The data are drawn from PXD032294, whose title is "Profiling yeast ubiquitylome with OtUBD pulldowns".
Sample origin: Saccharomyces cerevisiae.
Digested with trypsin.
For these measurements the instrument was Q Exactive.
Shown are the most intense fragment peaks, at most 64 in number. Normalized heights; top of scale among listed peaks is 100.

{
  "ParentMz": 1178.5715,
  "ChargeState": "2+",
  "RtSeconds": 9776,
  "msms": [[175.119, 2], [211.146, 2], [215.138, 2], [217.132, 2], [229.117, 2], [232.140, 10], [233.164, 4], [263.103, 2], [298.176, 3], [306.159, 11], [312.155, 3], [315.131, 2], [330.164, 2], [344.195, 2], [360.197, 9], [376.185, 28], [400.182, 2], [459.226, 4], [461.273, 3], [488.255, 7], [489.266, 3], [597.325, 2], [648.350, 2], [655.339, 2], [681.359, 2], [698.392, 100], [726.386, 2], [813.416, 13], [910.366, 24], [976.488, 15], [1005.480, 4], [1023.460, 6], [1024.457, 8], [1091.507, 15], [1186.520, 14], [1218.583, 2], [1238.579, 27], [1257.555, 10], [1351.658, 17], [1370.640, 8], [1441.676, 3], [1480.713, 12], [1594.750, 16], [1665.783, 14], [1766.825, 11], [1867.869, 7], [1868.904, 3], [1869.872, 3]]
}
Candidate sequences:
1. LFDLTTANELFDYDPLQQGR: 0.99
Modified residues: none
Formula: C106H158N26O35
Calculated monoisotopic mass: 2355.1383 Da
Matched intensity: 75%
Backbone bonds with an ion: 16 of 19
Order not fixed by the main ion series: L1-D3, P15-L16
Ions assigned:
698.392: y6+
376.185: b3+
1238.579: y10+
1351.658: y11+
1594.750: y13+
976.488: y8+
1091.507: y9+
1665.783: y14+
813.416: y7+
1480.713: y12+
1766.825: y15+
232.140: y2+
360.197: y3+
488.255: y4+
1867.869: y16+
233.164: a2+
1005.480: b9+
489.266: b4+
1868.904: b16+
312.155: int(DLT-H2O)
461.273: a4+
175.119: y1+
263.103: int(FD)
229.117: int(DL)
681.359: y6-NH3+
330.164: int(DLT)
215.138: int(LT)
315.131: int(ANE)